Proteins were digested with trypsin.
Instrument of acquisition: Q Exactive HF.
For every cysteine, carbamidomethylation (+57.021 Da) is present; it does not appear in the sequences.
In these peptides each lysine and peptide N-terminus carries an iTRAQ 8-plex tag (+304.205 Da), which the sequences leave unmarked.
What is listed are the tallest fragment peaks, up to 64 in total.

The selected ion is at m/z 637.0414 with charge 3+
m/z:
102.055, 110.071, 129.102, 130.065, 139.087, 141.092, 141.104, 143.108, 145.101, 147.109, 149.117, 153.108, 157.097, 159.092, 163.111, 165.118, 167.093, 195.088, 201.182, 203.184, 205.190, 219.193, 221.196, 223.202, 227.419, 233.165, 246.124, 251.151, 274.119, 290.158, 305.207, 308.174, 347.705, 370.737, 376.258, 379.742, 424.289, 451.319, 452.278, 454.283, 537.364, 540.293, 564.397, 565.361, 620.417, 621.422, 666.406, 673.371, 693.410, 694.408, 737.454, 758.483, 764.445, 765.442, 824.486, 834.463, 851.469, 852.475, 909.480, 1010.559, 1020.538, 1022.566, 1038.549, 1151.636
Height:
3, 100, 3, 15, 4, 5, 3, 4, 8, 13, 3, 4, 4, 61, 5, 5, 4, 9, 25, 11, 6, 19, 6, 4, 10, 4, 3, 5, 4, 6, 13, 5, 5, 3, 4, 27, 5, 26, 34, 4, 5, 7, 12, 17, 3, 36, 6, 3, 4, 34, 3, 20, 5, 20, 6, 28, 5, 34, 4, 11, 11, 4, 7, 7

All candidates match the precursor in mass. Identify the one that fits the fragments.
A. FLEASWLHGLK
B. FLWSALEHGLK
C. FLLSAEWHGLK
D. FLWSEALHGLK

A (FLEASWLHGLK). Matched ions (b and y): 13 for A, 9 for B, 9 for C and 10 for D.

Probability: 0.99
Fragment matches:
ion	m/z
Imm-E	102.055
Imm-H	110.071
Imm-W	159.092
internal HG-CO	167.093
internal HG	195.088
internal SW-CO	246.124
internal LH	251.151
internal SW	274.119
y4++	379.742
a1	424.289
y1	451.319
b1	452.278
a2	537.364
y2	564.397
b2	565.361
y3	621.422
a3	666.406
b9++	673.371
b3	694.408
y4	758.483
b4	765.442
b5-H2O	834.463
b5	852.475
a6	1010.559
b6-H2O	1020.538
b6	1038.549
b7	1151.636